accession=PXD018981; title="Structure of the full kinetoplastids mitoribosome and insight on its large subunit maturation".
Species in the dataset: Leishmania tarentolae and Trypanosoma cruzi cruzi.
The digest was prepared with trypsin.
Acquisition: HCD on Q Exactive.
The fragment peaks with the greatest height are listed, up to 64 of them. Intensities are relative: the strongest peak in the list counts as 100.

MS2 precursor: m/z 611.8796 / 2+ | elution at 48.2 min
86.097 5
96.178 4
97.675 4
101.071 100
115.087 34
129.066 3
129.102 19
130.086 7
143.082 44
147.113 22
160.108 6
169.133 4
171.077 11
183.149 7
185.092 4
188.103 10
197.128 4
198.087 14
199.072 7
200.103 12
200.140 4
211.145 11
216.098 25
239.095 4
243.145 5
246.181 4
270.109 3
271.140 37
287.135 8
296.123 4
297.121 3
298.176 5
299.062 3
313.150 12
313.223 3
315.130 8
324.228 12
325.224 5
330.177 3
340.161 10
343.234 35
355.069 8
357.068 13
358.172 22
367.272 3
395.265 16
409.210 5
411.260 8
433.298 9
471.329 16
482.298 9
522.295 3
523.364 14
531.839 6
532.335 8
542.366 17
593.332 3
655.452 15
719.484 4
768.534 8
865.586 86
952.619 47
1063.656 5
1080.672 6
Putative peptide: AAQSPLLAKPVK
Conf.: firm
Competing matches: n/a
Modified residues: none | Formula: C56H99N15O15 | Theoretical neutral mass: 1221.7445 Da | Precursor mass error: +0.1 ppm | Matched intensity: 87% | Backbone bonds with an ion: 10 of 11 | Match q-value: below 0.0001 | Source protein: Dead/DEAH box helicase-like protein (LtaPh_0908600, A0A640KF27) | Organism: Leishmania tarentolae | Precursor neutral mass: 1221.745 Da
Peaks accounted for: 147.113: y1+, 246.181: y2+, 343.234: y3+, 471.329: y4+, 542.366: y5+, 655.452: y6+, 768.534: y7+, 865.586: y8+, 433.298: y8++, 952.619: y9+, 1080.672: y10+, 143.082: b2+, 271.140: b3+, 358.172: b4+, 129.102: y1-H2O+, 130.086: y1-NH3+, 325.224: y3-H2O+, 1063.656: y10-NH3+, 531.839: y10-H2O++, 532.335: y10-NH3++, 340.161: b4-H2O+, 115.087: a2+, 243.145: a3+, 330.177: a4+, 169.133: internal PV-CO, 183.149: internal PL-CO, 185.092: internal SP, 188.103: internal QS-CO, 197.128: internal PV, 198.087: internal QS-H2O, 200.103: internal AQ, 200.140: internal AK, 211.145: internal PL, 216.098: internal QS, 287.135: internal AQS, 298.176: internal SPL, 313.150: internal QSP, 313.223: internal LAK, 324.228: internal PLL, 395.265: internal PLLA, 411.260: internal SPLL, 523.364: internal PLLAK, 86.097: imm L/I, 101.071: imm Q